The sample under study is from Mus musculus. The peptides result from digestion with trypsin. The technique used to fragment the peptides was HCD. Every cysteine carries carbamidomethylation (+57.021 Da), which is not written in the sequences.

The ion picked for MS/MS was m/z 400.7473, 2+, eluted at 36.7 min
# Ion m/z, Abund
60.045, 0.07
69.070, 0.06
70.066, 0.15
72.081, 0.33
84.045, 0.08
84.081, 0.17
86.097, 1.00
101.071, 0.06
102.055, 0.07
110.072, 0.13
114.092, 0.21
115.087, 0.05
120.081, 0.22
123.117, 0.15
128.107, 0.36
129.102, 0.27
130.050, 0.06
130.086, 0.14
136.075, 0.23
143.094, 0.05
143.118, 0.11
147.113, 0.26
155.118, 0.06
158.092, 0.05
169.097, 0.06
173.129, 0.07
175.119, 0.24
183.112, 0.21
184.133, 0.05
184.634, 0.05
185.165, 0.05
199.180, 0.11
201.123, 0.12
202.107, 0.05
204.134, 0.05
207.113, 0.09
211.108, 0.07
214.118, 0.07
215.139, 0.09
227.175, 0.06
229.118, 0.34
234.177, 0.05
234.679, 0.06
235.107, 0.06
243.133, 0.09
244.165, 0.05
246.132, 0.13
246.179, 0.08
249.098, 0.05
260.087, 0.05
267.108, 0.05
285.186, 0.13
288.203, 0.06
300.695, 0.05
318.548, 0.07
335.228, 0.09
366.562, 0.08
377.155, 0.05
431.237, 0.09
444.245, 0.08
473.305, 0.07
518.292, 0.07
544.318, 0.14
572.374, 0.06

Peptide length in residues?
A total of 7 residues.

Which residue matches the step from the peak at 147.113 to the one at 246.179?
gap=99.066; residue=valine (V); residue mass=99.068

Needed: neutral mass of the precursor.
799.480 Da, obtained as 2 × (m/z − 1.00728).

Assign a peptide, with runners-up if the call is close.
* EVVNIVK (0.95)

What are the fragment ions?
72.08 V immonium; 84.05 E-H2O immonium; 84.08 K-NH3 immonium; 86.10 L/I immonium; 102.06 a1; 129.10 y1-H2O; 130.09 y1-NH3; 147.11 y1; 201.12 a2; 211.11 b2-H2O; 229.12 b2; 246.18 y2; 473.31 y4; 572.37 y5

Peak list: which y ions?
y1, y2, y4 and y5.

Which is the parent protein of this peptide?
von Willebrand factor A domain-containing protein 8 (Vwa8, Q8CC88), residues 978 to 984.